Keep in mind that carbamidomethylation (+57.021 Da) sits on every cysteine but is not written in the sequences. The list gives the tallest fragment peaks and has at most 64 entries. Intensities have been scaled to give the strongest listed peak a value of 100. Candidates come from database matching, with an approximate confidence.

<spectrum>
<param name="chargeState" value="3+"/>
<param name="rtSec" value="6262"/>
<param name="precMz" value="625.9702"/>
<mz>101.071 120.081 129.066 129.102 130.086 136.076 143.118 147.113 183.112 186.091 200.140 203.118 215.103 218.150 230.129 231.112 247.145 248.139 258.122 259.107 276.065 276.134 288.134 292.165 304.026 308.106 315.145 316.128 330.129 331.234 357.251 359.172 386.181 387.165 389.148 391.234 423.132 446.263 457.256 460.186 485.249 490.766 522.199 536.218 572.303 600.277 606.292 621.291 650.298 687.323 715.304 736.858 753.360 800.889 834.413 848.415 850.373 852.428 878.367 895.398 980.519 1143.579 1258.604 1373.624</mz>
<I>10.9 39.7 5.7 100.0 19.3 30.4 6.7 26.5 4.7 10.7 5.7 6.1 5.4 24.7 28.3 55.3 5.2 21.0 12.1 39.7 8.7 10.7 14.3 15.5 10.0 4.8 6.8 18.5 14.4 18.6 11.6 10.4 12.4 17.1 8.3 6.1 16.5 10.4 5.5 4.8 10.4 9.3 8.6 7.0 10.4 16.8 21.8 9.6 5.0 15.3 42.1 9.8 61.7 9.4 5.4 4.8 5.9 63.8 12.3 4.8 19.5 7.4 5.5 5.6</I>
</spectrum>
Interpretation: QFGAVDDYKVFCDLAK
P(correct): 0.99
Mods: only the fixed ones
Elemental formula: C85H126N20O26S
Calculated monoisotopic mass: 1874.8873 Da
Mass error: +0.8 ppm
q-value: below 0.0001
Protein: Biotin sulfoxide reductase (bisC, A0AAI8MPH3)
Taxon: Helicobacter cinaedi
Annotated peaks:
y1: 147.113
y2: 218.150
y3: 331.234
y4: 446.263
y5: 606.292
y6: 753.360
y7: 852.428
y8: 980.519
y8++: 490.766
y9: 1143.579
y10: 1258.604
y11++: 687.323
y12++: 736.858
y14++: 800.889
b2: 276.134
y1-H2O: 129.102
y1-NH3: 130.086
y2-H2O: 200.140
y7-H2O: 834.413
y10-NH3++: 621.291
b2-H2O: 258.122
b2-NH3: 259.107
b3-H2O: 315.145
b3-NH3: 316.128
b4-H2O: 386.181
b4-NH3: 387.165
b5-H2O: 485.249
b6-H2O: 600.277
b7-H2O: 715.304
b8-H2O: 878.367
a1: 101.071
a2: 248.139
internal-GA: 129.066
internal-VD: 215.103
internal-VF: 247.145
internal-CD: 276.065
internal-YK: 292.165
internal-FC: 308.106
internal-VDD: 330.129
internal-CDL: 389.148
internal-YKV: 391.234
internal-FCD: 423.132
internal-CDLA: 460.186
internal-VFCD: 522.199
internal-FCDL: 536.218
immonium F: 120.081
immonium Y: 136.076

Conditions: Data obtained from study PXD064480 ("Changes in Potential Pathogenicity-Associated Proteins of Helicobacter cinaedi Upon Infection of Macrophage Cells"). The material is from Helicobacter cinaedi CCUG 18818 = ATCC BAA-847. The proteins underwent trypsin digestion. Analysis was carried out on Q Exactive HF.